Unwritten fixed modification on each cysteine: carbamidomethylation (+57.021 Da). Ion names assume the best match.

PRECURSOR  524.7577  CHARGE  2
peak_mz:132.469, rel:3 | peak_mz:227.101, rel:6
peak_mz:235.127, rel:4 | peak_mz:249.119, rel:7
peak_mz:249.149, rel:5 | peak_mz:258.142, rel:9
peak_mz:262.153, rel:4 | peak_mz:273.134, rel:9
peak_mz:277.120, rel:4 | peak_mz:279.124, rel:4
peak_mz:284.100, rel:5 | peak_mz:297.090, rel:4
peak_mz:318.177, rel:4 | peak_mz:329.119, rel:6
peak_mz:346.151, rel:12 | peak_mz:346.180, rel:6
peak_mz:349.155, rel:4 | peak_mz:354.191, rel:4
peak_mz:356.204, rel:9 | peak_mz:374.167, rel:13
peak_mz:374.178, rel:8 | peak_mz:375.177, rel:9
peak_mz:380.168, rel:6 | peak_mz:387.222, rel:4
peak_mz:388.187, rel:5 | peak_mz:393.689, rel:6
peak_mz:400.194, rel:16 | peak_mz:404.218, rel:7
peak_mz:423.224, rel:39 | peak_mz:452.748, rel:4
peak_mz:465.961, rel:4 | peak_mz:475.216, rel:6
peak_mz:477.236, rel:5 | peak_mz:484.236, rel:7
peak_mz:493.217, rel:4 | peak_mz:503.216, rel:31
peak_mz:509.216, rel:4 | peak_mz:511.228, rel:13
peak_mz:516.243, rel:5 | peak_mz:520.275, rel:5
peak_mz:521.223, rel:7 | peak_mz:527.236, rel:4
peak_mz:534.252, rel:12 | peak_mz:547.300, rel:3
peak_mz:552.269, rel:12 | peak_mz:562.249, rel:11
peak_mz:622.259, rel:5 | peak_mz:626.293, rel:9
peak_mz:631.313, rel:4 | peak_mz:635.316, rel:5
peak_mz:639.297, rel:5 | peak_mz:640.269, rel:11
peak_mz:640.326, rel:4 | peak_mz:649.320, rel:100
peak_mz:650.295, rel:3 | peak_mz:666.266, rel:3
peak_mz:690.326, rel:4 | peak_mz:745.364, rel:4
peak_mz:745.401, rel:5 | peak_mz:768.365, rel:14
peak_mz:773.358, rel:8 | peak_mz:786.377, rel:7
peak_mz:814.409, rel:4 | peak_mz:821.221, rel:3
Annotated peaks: 423.224 is y3, 552.269 is y4, 649.320 is y5, 786.377 is y6, 393.689 is y6++, 475.216 is y7++, 400.194 is b3, 626.293 is b5, 773.358 is b6, 258.142 is y2-H2O, 534.252 is y4-H2O, 631.313 is y5-H2O, 768.365 is y6-H2O, 745.364 is a6, 516.243 is p-NH3++, 227.101 is int. PE, 277.120 is int. EF, 503.216 is int. PEFE, 511.228 is int. HPEF
Candidate: VYHPEFEK (confident, 99%)
Mods: none | Molecular formula: C50H69N11O14 | Calculated mass: 1047.5025 Da | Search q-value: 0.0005 | Neutral mass: 1047.501 Da | Residues the ladder does not order: E7-K8

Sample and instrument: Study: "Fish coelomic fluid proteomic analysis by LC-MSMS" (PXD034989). The sample was digested using trypsin. Recorded on timsTOF Pro.